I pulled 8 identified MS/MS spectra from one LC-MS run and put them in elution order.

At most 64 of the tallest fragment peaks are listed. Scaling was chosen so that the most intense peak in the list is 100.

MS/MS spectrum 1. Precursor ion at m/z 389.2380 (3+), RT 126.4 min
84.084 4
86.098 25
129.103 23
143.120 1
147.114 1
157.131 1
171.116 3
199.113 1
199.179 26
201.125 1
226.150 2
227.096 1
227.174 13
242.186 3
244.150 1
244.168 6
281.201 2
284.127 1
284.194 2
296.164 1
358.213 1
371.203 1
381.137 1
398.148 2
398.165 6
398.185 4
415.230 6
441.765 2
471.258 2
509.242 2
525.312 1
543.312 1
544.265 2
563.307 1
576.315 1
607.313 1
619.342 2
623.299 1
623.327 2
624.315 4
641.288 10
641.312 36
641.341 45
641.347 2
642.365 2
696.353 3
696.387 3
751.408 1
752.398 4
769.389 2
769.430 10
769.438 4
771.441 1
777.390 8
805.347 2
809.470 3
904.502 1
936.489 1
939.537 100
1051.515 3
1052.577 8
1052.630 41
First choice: IIGLKPEGNPK (confidence 99%)
Fragment assignments: 147.114 y1, 244.168 y2, 358.213 y3, 415.230 y4, 544.265 y5, 641.312 y6, 769.430 y7, 441.765 y8^2, 939.537 y9, 1052.630 y10, 227.174 b2, 284.194 b3, 129.103 y1-H2O, 623.327 y6-H2O, 624.315 y6-NH3, 751.408 y7-H2O, 752.398 y7-NH3, 904.502 b9-H2O, 199.179 a2, 143.120 internal-IG-CO, 171.116 internal-IG, 242.186 internal-LK, 284.127 internal-PEG, 398.165 internal-PEGN, 84.084 immonium K-NH3, 86.098 immonium L/I

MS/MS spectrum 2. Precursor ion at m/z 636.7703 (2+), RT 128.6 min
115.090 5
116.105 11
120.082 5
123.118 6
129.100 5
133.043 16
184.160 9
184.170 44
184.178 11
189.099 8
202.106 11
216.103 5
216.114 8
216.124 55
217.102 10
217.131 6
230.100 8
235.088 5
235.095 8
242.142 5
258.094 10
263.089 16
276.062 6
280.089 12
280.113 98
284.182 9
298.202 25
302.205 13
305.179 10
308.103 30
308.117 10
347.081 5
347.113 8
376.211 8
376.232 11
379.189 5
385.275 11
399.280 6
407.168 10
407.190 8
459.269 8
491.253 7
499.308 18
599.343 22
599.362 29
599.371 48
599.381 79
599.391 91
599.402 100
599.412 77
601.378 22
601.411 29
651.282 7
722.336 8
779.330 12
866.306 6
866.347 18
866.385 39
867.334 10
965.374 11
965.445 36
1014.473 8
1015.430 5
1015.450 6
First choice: C(cam)FVSGAC(cam)DASAK (confidence 90%)
Fragment assignments: 305.179 y3, 376.211 y4, 491.253 y5, 651.282 y6, 722.336 y7, 779.330 y8, 866.385 y9, 965.445 y10, 308.103 b2, 407.168 b3, 129.100 y1-H2O, 133.043 a1, 280.113 a2, 379.189 a3, 120.082 immonium F

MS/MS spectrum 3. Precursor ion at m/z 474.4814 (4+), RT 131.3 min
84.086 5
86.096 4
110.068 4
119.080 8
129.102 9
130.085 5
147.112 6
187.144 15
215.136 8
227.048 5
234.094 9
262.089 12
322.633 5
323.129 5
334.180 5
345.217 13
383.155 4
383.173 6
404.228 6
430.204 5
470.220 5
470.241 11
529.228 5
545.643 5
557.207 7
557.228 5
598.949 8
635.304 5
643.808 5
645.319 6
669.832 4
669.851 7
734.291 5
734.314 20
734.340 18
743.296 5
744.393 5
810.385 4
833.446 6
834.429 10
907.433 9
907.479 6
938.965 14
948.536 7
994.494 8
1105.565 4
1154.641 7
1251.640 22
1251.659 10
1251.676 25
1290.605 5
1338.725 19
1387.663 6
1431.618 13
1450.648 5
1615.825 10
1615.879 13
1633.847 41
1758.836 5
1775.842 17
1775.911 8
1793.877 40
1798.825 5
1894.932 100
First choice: TC(cam)GTHSPYMRPVYPTK (confidence 99%)
Fragment assignments: 147.112 y1, 345.217 y3, 1154.641 y9, 1251.659 y10, 1338.725 y11, 669.851 y11^2, 1633.847 y14, 1793.877 y15, 262.089 b2, 557.207 b5, 322.633 b6^2, 430.204 b11^3, 1387.663 b12, 129.102 y1-H2O, 130.085 y1-NH3, 1615.825 y14-H2O, 1775.842 y15-H2O, 234.094 a2, 529.228 a5, 470.220 p-NH3^4, 1894.932 p, 383.173 internal-GTHS, 645.319 internal-PYMRP, 744.393 internal-PYMRPV, 110.068 immonium H

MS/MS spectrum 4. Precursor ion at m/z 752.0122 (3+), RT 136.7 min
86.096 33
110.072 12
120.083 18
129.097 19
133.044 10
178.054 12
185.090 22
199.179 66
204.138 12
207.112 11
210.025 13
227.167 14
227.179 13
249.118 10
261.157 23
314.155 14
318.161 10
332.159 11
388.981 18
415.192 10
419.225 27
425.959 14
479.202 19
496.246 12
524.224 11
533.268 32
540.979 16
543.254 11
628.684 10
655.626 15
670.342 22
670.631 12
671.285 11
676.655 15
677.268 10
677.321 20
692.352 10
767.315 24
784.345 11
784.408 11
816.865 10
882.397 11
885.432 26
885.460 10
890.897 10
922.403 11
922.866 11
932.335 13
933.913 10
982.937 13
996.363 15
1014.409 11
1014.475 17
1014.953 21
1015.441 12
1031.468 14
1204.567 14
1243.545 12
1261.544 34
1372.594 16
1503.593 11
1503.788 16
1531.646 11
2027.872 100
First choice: IIPSFM(ox)C(cam)QGGDFTNHNGTGGK (confidence 99%)
Fragment assignments: 204.138 y2, 261.157 y3, 419.225 y5, 533.268 y6, 670.342 y7, 784.345 y8, 885.432 y9, 1204.567 y12, 1261.544 y13, 922.403 y17^2, 2027.872 y19, 1014.409 y19^2, 227.179 b2, 767.315 y8-NH3, 1014.475 y10-H2O, 1015.441 y10-NH3, 1243.545 y13-H2O, 1372.594 y14-NH3, 1531.646 y15-H2O, 199.179 a2, 479.202 internal-PSFM(ox), 86.096 immonium L/I, 110.072 immonium H, 120.083 immonium F, 133.044 immonium C(cam)

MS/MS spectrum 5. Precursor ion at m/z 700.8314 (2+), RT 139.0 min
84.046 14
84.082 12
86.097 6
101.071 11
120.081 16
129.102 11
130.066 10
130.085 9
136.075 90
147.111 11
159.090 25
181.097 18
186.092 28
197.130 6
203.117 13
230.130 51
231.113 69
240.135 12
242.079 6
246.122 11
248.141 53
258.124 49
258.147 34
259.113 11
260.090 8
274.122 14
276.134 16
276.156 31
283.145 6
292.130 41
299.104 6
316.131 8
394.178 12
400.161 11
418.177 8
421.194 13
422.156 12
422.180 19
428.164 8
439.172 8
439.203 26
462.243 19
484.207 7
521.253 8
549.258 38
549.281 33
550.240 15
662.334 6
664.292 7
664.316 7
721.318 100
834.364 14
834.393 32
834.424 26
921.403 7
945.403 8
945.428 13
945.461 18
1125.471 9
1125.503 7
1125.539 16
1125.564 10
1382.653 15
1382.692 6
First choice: QFYQIGDSWEK (confidence 99%)
Fragment assignments: 147.111 y1, 276.156 y2, 462.243 y3, 549.258 y4, 664.292 y5, 721.318 y6, 834.393 y7, 276.134 b2, 439.203 b3, 1125.503 b9, 129.102 y1-H2O, 130.085 y1-NH3, 258.147 y2-H2O, 945.428 y8-NH3, 258.124 b2-H2O, 259.113 b2-NH3, 421.194 b3-H2O, 422.180 b3-NH3, 550.240 b4-NH3, 662.334 b5-H2O, 834.364 b7-H2O, 921.403 b8-H2O, 101.071 a1, 248.141 a2, 242.079 internal-GDS-H2O, 246.122 internal-SW-CO, 260.090 internal-GDS, 274.122 internal-SW, 292.130 internal-YQ, 316.131 internal-WE, 84.046 immonium E-H2O, 84.082 immonium K-NH3, 86.097 immonium L/I, 120.081 immonium F, 136.075 immonium Y, 159.090 immonium W

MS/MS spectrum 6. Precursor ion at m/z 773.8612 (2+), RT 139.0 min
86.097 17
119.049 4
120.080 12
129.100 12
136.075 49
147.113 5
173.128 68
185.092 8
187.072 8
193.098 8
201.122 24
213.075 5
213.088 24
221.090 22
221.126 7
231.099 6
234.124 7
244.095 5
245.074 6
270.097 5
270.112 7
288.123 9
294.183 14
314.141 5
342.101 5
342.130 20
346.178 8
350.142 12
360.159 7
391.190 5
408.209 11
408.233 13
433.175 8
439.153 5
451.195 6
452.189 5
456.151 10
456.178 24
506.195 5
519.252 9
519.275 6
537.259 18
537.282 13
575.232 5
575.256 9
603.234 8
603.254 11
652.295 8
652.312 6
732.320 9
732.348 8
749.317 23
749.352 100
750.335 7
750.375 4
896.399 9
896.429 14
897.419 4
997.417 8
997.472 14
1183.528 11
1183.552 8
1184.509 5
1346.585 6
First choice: SIYGETFPDENFK (confidence 99%)
Fragment assignments: 147.113 y1, 294.183 y2, 408.233 y3, 537.259 y4, 652.295 y5, 749.352 y6, 896.429 y7, 997.472 y8, 1183.528 y10, 1346.585 y11, 201.122 b2, 129.100 y1-H2O, 391.190 y3-NH3, 519.252 y4-H2O, 732.320 y6-NH3, 346.178 b3-H2O, 173.128 a2, 185.092 internal-PD-CO, 187.072 internal-GE, 193.098 internal-YG-CO, 213.088 internal-PD, 221.090 internal-YG, 231.099 internal-ET, 244.095 internal-EN, 245.074 internal-DE, 270.112 internal-GET-H2O, 288.123 internal-GET, 342.130 internal-PDE, 350.142 internal-YGE, 360.159 internal-FPD, 456.178 internal-PDEN, 506.195 internal-DENF, 603.234 internal-PDENF, 86.097 immonium L/I, 120.080 immonium F, 136.075 immonium Y, 897.419 y7 13C

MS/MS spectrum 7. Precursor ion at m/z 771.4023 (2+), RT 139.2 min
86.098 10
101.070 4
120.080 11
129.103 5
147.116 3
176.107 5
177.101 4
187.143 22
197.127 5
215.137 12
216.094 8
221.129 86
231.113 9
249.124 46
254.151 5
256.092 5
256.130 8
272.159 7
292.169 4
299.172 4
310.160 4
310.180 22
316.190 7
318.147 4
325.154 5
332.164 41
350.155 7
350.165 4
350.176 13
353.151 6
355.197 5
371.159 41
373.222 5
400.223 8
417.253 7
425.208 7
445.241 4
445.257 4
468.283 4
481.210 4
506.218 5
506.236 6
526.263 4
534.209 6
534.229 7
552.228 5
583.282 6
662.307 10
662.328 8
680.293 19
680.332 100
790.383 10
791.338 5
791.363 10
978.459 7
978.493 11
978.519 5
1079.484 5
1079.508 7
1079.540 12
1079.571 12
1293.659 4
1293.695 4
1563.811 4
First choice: TFTITGLQPGTDYK (confidence 99%)
Fragment assignments: 147.116 y1, 310.180 y2, 425.208 y3, 526.263 y4, 583.282 y5, 680.332 y6, 978.493 y9, 1079.540 y10, 1293.659 y12, 249.124 b2, 350.176 b3, 129.103 y1-H2O, 292.169 y2-H2O, 662.307 y6-H2O, 790.383 y7-H2O, 791.363 y7-NH3, 231.113 b2-H2O, 332.164 b3-H2O, 445.241 b4-H2O, 221.129 a2, 187.143 internal-TI-CO, 197.127 internal-TI-H2O, 215.137 internal-TI, 254.151 internal-ITG-H2O, 256.130 internal-PGT, 272.159 internal-ITG, 299.172 internal-GLQ, 316.190 internal-TIT, 371.159 internal-PGTD, 400.223 internal-TGLQ, 534.229 internal-PGTDY, 86.098 immonium L/I, 101.070 immonium Q, 120.080 immonium F

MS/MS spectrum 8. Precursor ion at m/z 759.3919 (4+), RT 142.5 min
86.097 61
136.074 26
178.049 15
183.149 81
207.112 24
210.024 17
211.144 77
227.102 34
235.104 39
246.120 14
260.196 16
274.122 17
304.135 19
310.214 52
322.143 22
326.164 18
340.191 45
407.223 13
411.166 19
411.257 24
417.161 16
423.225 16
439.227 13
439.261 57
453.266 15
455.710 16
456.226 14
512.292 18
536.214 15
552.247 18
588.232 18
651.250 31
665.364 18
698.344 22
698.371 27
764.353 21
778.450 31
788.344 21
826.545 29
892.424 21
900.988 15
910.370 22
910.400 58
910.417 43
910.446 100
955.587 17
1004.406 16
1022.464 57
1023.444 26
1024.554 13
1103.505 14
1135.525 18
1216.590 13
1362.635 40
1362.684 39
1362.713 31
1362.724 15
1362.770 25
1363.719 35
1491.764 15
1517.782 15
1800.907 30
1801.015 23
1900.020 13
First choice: YASIC(cam)QQNGIVPIVEPEILPDGEHDLK (confidence 90%)
Fragment assignments: 260.196 y2, 512.292 y4, 698.344 y6, 910.417 y8, 455.710 y8^2, 1362.684 y12, 1491.764 y13, 1800.907 y16, 900.988 y16^2, 1900.020 y17, 235.104 b2, 322.143 b3, 1022.464 b9, 1135.525 b10, 892.424 y8-H2O, 304.135 b3-H2O, 1004.406 b9-H2O, 1216.590 b11-H2O, 207.112 a2, 1517.782 p^2, 310.214 internal-IVP, 340.191 internal-PEI, 417.161 internal-C(cam)QQ, 439.261 internal-PIVE, 453.266 internal-PEIL, 536.214 internal-PDGEH, 86.097 immonium L/I, 136.074 immonium Y

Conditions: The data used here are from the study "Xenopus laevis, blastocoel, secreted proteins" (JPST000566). Organism: Xenopus laevis. Proteome analysis of blastocoel fluid from Xenopus laevis embryos to identify secreted proteins, using sensitive nanoLC-MS/MS with miniaturized spray columns. The sample was digested using trypsin.